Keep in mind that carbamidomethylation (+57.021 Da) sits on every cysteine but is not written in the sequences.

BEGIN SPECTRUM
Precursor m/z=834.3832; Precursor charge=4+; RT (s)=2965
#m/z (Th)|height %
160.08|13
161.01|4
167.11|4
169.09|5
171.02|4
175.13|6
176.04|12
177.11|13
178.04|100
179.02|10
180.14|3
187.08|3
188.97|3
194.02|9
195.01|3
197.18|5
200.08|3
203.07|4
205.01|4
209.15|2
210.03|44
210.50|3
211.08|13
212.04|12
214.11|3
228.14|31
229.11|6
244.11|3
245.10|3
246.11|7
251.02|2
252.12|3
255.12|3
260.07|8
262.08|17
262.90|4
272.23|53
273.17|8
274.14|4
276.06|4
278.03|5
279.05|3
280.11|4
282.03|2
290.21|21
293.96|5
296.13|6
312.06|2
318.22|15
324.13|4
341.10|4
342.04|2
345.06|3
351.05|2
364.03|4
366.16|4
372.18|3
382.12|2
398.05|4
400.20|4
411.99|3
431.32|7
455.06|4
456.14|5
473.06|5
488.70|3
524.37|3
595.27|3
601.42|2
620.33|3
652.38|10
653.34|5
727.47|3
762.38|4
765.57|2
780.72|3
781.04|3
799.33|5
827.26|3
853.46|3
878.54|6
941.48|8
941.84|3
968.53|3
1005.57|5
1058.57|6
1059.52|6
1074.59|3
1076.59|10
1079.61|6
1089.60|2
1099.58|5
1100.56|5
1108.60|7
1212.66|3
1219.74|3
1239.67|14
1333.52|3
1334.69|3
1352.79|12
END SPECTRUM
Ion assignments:
- y1, 175.13
- y3^2, 194.02
- b2-18, 210.03
- b2, 228.14
- y2, 272.23
- b3, 341.10
- y4, 524.37
- y5, 595.27
- y7, 853.46
- y8, 968.53
- b10, 1089.60
- y11, 1333.52
- y11 isotope, 1334.69
Likeliest peptide: VQIPVSRPDPEPVSENEQDSYDEEAHDPR (confidence 0.99)
Formula: C140H212N40O55
Monoisotopic mass: 3333.5022 Da
Error: +0.5 ppm
Intensity explained: 23%
Order not shown by the fragments: V1-Q2, P4-P10, E11-Q18, D19-Y21

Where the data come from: Proteins were subjected to digestion with trypsin. Which fragmentation method? HCD. Fragment tolerance: 0.5 m/z.